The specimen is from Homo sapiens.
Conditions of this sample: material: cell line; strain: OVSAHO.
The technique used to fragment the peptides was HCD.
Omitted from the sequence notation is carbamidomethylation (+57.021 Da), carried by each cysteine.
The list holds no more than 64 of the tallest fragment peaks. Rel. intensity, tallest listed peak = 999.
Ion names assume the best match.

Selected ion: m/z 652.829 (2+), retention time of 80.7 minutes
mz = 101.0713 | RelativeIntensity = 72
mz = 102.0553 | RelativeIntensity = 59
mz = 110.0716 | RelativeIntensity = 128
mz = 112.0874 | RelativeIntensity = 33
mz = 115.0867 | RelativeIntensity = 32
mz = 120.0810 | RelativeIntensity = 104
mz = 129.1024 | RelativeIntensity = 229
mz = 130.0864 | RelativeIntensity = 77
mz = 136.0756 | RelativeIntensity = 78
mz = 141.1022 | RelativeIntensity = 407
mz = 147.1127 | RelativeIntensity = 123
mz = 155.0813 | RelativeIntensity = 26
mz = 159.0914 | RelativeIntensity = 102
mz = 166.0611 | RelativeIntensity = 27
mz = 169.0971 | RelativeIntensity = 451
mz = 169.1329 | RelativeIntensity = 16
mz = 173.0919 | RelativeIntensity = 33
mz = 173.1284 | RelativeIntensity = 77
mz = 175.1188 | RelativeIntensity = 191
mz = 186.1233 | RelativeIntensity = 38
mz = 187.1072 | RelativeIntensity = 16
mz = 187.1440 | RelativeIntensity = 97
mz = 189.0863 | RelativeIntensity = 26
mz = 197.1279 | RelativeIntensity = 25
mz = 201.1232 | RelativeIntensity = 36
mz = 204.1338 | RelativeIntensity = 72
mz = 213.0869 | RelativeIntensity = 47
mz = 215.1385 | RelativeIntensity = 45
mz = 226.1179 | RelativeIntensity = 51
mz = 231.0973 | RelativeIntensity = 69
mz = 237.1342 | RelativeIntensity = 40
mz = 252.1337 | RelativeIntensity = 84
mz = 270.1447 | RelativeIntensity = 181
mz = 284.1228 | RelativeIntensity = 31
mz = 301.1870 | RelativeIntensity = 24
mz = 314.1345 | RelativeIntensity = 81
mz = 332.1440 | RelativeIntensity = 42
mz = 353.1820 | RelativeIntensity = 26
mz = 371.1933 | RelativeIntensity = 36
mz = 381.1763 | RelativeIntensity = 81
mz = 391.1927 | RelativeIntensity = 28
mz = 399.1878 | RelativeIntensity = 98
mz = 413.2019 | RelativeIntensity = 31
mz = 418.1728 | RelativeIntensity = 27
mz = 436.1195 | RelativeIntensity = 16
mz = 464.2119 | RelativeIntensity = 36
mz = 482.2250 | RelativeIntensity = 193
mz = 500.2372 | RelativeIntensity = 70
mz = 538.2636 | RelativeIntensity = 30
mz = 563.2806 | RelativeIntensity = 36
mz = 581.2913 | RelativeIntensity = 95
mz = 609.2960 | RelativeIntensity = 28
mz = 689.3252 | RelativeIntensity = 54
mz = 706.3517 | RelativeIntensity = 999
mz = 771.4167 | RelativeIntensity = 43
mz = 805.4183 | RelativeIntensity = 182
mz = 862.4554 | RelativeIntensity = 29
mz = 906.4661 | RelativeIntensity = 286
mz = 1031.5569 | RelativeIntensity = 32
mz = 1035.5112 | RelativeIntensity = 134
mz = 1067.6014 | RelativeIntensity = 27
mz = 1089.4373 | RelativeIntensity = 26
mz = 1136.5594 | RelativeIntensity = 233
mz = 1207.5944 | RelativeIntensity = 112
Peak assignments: 175.1188 is y1 +R, 391.1927 is y3 +SE, 538.2636 is y4 +F, 609.2960 is y5 +A, 706.3517 is y6 +P, 805.4183 is y7 +V, 906.4661 is y8 +T, 1035.5112 is y9 +E, 1136.5594 is y10 +T, 1207.5944 is y11 +A, 169.0971 is b2 +PA, 270.1447 is b3 +T, 399.1878 is b4 +E, 500.2372 is b5 +T, 689.3252 is y6-NH3, 252.1337 is b3-H2O, 381.1763 is b4-H2O, 482.2250 is b5-H2O, 581.2913 is b6-H2O, 141.1022 is a2, 371.1933 is a4, 155.0813 is AT-H2O internal, 169.1329 is VP-CO internal, 173.0919 is AT internal, 173.1284 is TV-CO internal, 197.1279 is VP internal, 201.1232 is TV internal, 213.0869 is TE-H2O internal, 231.0973 is TE internal, 314.1345 is TET-H2O internal, 332.1440 is TET internal, 102.0553 is immonium E, 112.0874 is immonium R-NH3, 120.0810 is immonium F
Proposed sequence: PATETVPAFSER, probability 0.99
Modified residues: none
Theoretical neutral mass: 1303.6408 Da
Explained intensity: 74%
Backbone bonds with an ion: 10 of 11
Species: Homo sapiens
Residues whose order the peaks leave open: S10-E11